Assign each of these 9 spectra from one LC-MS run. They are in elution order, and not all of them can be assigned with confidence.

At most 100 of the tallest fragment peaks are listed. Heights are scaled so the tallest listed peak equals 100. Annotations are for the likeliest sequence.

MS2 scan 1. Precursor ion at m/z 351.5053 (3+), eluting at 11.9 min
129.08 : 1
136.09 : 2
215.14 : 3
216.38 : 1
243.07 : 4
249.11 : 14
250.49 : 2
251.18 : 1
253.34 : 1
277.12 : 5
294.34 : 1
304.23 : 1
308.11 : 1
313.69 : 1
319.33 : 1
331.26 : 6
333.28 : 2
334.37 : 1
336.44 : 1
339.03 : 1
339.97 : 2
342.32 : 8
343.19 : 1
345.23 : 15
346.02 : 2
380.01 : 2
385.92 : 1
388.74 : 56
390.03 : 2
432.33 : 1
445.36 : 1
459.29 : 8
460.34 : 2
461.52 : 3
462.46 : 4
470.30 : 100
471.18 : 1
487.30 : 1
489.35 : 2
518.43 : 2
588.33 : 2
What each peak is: y7^2 (470.30) | y6^2 (388.74) | a2 (249.11) | y5^2 (331.26) | b2 (277.12)
Proposed peptide: LYDNDKER 90%
Modifications: none; Monoisotopic mass: 1051.4934 Da; Precursor mass error: +0.6 ppm; Measured neutral mass: 1051.494 Da; Residues the ladder does not order: N4-R8

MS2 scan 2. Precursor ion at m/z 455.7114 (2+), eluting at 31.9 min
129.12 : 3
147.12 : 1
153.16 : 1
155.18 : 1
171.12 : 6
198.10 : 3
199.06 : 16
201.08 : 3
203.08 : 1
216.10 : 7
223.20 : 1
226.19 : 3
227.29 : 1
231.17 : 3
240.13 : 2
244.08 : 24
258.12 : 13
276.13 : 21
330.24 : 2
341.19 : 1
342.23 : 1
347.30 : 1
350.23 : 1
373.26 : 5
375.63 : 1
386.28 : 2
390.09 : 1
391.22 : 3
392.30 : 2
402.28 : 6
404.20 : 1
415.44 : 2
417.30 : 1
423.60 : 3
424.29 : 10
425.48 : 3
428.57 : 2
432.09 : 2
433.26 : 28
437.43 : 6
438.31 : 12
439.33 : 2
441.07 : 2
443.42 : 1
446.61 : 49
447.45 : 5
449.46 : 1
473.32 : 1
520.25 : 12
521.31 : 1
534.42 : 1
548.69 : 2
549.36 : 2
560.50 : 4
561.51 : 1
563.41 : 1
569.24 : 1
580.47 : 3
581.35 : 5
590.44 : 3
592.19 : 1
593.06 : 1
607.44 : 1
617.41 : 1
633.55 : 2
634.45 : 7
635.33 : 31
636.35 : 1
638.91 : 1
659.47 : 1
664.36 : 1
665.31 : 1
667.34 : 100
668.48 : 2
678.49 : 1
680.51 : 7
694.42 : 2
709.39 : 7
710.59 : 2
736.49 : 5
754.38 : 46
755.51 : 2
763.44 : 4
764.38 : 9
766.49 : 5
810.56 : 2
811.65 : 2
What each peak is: y5 (667.34) | p-18^2 (446.61) | b5 (635.33) | b2 (244.08) | y2 (276.13) | y2-18 (258.12) | b6 or y6-17 (764.38) | a2 (216.10) | y6-18 (763.44) | y6^2 (391.22) | y1-18 (129.12) | b2-18 (226.19) | y5 M+1 (668.48) | b5 M+1 (636.35)
Proposed peptide: ENLDYEK 35%; anything else 65%
Measured neutral mass: 909.408 Da

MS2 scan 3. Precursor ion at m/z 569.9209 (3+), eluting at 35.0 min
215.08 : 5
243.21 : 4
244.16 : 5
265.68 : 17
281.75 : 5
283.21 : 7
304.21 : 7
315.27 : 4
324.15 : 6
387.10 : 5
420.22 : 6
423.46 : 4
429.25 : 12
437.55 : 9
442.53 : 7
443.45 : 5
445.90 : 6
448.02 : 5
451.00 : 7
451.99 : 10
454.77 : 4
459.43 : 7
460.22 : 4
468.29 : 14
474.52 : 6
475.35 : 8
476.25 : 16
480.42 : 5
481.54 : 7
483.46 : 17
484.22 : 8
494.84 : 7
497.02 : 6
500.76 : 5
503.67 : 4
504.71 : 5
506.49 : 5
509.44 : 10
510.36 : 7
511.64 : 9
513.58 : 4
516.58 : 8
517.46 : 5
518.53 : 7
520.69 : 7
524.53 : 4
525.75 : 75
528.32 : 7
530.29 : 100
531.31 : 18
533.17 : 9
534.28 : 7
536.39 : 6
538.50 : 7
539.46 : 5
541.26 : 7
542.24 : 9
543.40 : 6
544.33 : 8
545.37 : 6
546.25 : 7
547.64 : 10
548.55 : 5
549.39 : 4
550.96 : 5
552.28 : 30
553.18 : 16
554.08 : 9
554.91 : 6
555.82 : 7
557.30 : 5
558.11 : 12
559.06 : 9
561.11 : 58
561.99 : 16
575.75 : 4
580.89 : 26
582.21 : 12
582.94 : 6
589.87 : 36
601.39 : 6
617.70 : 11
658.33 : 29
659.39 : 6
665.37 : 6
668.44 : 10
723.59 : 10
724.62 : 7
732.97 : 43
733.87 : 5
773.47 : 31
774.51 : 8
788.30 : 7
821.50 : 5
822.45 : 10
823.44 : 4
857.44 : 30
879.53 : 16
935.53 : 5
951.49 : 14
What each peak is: nothing assigned
Proposed peptide: no confident match
Measured neutral mass: 1706.741 Da

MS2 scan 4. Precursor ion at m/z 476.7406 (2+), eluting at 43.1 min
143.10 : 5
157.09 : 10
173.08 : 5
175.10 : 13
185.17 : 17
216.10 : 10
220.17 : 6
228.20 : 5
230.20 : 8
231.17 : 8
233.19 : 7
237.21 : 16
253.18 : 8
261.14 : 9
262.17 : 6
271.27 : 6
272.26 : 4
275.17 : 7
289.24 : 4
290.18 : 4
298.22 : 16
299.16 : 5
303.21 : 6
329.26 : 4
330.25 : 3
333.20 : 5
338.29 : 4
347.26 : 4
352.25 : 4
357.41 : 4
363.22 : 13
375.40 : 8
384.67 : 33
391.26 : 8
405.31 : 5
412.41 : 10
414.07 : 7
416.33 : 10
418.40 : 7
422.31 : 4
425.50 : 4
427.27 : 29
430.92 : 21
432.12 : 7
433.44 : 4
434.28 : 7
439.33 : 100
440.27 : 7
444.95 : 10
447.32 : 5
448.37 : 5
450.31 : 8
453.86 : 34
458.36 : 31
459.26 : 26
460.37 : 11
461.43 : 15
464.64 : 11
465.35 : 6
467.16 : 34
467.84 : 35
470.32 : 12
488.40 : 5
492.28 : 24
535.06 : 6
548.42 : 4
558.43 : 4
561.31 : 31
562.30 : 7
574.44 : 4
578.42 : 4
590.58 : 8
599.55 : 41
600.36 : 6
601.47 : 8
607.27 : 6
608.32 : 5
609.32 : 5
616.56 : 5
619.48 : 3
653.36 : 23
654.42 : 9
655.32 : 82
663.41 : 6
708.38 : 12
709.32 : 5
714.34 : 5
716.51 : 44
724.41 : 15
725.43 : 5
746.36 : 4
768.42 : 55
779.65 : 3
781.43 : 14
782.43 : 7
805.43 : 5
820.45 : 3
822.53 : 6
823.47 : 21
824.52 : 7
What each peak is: y5 (655.32) | y6 (768.42) | p-18^2 (467.84) | y6^2 (384.67) | y4 (492.28) | b2 (185.17) | b3 (298.22) | b4 (461.43) | y1 (175.10) | a2 or y1-18 (157.09) | b6 (663.41) | y3 (405.31) | y2 (290.18) | b5 (548.42)
Proposed peptide: ALIYSDDR 85%; anything else 15%
Modifications: none; Monoisotopic mass: 951.4662 Da; Precursor mass error: +0.5 ppm; Measured neutral mass: 951.467 Da; Residues the ladder does not order: A1-L2

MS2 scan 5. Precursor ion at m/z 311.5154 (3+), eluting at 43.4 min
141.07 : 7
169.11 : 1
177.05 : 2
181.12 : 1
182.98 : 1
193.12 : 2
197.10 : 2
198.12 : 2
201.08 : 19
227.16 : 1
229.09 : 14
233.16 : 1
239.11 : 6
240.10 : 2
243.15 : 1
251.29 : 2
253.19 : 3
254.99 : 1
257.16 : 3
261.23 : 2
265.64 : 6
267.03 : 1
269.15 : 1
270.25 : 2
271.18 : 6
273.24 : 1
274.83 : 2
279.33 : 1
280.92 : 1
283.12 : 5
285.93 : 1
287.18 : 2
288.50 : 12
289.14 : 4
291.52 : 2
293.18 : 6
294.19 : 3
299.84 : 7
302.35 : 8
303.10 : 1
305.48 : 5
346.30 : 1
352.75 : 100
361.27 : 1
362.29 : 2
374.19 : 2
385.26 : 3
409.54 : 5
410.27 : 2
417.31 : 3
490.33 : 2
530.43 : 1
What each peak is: y5^2 (352.75) | a2 (201.08) | b2 (229.09) | y2 (288.50) | y3 (385.26) | b4^2 (274.83)
Proposed peptide: DLYRPLR 90%
Modifications: none; Monoisotopic mass: 931.5240 Da; Precursor mass error: +0.4 ppm; Measured neutral mass: 931.524 Da; Residues the ladder does not order: D1-L2, Y3-R4, L6-R7

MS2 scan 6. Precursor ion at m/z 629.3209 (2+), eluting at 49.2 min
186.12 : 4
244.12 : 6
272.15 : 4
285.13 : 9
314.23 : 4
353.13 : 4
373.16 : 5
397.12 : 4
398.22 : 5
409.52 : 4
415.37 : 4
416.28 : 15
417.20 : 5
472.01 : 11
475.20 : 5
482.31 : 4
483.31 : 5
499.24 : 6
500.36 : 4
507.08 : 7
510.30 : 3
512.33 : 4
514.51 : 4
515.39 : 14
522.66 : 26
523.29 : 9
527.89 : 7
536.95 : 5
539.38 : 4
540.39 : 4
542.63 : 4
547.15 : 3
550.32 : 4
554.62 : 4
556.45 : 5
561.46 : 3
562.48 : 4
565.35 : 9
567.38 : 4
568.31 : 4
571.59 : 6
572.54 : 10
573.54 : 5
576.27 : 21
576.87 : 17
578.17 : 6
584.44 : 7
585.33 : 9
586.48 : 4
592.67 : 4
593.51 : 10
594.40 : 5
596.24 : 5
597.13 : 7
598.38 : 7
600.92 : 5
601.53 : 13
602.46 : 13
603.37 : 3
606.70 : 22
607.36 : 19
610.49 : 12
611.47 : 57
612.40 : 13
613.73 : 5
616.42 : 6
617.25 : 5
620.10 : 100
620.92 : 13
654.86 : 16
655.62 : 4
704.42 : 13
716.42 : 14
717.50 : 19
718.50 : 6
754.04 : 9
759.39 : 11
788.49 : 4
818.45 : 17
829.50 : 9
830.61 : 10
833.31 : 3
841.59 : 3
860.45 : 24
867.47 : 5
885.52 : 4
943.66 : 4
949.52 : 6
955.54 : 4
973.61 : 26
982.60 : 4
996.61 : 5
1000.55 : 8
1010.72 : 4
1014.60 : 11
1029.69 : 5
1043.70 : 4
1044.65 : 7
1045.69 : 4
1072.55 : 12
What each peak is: nothing assigned
Proposed peptide: no confident match
Measured neutral mass: 1256.627 Da

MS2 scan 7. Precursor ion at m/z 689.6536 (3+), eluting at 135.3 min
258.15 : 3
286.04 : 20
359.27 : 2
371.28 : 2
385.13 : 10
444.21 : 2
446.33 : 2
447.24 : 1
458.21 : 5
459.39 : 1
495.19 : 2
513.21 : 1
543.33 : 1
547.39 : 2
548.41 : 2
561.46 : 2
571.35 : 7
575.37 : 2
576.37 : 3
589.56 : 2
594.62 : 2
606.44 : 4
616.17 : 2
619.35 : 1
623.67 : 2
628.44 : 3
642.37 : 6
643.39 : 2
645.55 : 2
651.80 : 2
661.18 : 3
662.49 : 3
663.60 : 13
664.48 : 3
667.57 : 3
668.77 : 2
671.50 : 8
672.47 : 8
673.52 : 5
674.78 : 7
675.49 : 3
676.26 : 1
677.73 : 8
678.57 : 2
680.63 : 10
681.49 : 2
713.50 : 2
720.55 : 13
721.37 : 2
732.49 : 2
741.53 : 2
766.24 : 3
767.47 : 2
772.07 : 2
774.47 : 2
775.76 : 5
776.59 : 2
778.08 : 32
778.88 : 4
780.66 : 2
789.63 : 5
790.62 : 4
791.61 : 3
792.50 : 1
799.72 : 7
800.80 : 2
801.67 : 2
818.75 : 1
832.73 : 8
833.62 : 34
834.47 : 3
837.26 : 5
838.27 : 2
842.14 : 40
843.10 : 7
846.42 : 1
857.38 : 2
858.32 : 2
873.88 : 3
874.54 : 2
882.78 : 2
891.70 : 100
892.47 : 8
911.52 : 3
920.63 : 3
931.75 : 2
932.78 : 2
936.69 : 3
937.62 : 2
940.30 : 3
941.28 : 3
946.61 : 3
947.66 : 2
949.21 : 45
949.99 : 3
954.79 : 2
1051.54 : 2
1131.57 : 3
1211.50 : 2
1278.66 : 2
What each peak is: nothing assigned
Proposed peptide: no reliable match
Measured neutral mass: 2065.939 Da

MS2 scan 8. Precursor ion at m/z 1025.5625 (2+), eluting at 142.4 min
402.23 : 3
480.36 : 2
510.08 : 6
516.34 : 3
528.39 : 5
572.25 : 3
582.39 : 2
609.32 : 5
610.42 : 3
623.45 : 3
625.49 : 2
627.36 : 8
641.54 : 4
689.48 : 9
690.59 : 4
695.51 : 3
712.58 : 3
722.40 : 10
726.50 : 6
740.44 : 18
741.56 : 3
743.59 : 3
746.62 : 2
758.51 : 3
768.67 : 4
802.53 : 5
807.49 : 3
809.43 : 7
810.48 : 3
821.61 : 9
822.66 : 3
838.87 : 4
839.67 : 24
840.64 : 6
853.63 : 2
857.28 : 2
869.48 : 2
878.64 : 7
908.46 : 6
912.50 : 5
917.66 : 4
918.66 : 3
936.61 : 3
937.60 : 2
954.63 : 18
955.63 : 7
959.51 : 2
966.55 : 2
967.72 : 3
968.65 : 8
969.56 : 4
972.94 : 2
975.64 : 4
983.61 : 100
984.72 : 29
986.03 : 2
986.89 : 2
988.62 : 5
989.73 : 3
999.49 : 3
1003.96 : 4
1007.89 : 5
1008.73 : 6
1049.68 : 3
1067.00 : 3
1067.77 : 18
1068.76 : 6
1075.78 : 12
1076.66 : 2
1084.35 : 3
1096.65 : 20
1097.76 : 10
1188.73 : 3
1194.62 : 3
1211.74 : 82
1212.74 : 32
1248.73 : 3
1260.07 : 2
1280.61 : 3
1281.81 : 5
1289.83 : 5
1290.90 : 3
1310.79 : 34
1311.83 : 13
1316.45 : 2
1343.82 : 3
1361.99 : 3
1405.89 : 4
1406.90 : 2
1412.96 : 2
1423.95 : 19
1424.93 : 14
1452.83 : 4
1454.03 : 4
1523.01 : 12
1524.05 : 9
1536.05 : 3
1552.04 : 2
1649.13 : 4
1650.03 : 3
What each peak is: nothing assigned
Proposed peptide: unknown
Measured neutral mass: 2049.110 Da

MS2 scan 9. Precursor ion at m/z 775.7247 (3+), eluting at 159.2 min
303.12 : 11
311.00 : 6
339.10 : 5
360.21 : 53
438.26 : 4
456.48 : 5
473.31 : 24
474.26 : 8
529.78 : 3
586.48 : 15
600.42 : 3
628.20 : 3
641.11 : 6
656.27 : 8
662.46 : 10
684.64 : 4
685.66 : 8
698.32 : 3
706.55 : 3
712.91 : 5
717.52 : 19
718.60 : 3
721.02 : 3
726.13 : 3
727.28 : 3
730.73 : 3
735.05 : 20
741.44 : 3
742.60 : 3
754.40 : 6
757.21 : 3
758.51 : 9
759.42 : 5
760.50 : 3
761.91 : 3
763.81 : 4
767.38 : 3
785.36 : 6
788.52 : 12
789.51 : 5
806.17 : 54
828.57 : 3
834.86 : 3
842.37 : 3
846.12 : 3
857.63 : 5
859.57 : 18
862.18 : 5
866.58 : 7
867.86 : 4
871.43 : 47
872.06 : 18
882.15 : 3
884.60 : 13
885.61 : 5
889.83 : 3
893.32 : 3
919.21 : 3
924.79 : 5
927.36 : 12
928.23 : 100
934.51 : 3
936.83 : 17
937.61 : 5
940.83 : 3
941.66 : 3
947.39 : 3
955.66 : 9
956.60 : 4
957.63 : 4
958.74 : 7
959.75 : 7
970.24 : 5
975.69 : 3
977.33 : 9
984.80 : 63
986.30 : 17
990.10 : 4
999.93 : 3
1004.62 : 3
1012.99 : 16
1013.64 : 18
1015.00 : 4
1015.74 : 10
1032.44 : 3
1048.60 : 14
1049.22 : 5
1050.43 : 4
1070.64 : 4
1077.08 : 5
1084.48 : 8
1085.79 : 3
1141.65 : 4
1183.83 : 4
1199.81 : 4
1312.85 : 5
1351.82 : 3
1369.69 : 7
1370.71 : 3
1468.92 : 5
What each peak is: nothing assigned
Proposed peptide: none found
Measured neutral mass: 2324.152 Da

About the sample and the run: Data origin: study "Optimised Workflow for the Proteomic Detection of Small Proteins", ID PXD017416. This one is from Bacillus subtilis subsp. subtilis str. 168. The sample: strain: 168 trp+; material: cells; extract: trypsin digest; method: LTQ Orbitrap Elite, CID. Protease: trypsin. Fragmentation was done with CID. Fragment masses are of low resolution, good to about 0.5 m/z.